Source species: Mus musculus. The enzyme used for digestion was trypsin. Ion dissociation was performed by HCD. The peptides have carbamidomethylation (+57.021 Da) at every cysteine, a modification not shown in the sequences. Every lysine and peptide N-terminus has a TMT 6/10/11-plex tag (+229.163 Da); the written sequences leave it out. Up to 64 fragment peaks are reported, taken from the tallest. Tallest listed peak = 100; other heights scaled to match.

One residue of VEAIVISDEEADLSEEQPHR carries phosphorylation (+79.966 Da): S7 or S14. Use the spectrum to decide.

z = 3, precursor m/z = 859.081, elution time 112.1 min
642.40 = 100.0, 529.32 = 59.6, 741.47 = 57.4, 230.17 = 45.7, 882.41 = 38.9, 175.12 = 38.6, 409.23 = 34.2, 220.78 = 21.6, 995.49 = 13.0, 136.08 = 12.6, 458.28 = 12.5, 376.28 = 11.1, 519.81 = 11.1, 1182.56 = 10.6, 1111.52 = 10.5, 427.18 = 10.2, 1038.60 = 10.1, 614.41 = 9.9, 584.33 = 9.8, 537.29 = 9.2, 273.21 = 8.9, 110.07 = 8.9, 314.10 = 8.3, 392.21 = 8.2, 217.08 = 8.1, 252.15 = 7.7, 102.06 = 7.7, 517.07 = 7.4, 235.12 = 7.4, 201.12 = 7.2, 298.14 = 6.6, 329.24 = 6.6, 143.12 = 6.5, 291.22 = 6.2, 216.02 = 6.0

Answer: S7 (VEAIVIS[+79.9663]DEEADLSEEQPHR). The signal assigned to y7 at 882.41 and y8 at 995.49 is compatible with S7 and not with S14.

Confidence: 99%
Peaks accounted for:
Imm-E 102.06
Imm-H 110.07
y1 175.12
LS internal 201.12
SE internal 217.08
cleaved tag 230.17
PH internal 235.12
b1 329.24
y3-17 392.21
y3 409.23
b2 458.28
b3 529.32
y4 537.29
a4 614.41
b4 642.40
b5 741.47
y7 882.41
y8 995.49